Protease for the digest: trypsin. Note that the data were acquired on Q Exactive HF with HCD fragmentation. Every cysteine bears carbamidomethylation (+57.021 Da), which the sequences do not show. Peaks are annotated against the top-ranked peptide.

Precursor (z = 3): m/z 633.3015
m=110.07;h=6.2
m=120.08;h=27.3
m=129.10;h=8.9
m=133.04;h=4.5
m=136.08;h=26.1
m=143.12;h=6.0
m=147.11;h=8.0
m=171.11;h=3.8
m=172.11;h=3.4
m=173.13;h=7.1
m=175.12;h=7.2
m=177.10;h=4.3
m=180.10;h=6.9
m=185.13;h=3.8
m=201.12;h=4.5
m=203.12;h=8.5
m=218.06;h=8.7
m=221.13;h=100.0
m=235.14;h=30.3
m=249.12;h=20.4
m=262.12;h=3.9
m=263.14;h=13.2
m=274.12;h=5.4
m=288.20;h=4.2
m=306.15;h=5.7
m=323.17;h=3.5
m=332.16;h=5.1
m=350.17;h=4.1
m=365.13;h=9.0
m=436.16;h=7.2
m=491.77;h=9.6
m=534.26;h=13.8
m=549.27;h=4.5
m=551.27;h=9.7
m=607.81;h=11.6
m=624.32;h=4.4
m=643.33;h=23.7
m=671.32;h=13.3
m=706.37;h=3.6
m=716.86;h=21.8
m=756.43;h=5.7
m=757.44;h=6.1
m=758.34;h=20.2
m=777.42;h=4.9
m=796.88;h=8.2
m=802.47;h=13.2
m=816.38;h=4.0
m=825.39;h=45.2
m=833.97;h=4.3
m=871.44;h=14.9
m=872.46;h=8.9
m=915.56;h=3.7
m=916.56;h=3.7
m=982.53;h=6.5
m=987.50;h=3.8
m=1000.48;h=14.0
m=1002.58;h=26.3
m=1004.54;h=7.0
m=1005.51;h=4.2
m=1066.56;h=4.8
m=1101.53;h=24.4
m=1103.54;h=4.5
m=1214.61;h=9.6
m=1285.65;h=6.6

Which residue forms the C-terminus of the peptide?
It is arginine (R).

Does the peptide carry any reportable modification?
No modification to report.

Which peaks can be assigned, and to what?
110.07 = immonium H; 120.08 = immonium F; 133.04 = immonium C(cam); 173.13 = internal-LS-CO; 175.12 = y1; 185.13 = internal-AL; 201.12 = internal-LS; 218.06 = internal-GC; 221.13 = a2; 249.12 = b2; 306.15 = b3; 365.13 = internal-FGC; 436.16 = internal-GCFA; 534.26 = y5; 551.27 = y10²⁺; 607.81 = y11²⁺; 643.33 = y12²⁺; 671.32 = y6; 716.86 = y13²⁺; 758.34 = y7; 796.88 = y14²⁺; 816.38 = y15-H2O²⁺; 825.39 = y15²⁺; 871.44 = y8; 1000.48 = y9; 1101.53 = y10; 1214.61 = y11; 1285.65 = y12

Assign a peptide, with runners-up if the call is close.
TFGCFALTELSHGSNTR
Confidence: secure, 99%
Other possibilities: none

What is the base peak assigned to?
m/z 221.13 is assigned as a2, that is, the first 2 residues (TF), charge 1+, minus CO.

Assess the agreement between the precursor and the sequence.
The theoretical m/z is 633.3002, which gives an error of +2.0 ppm.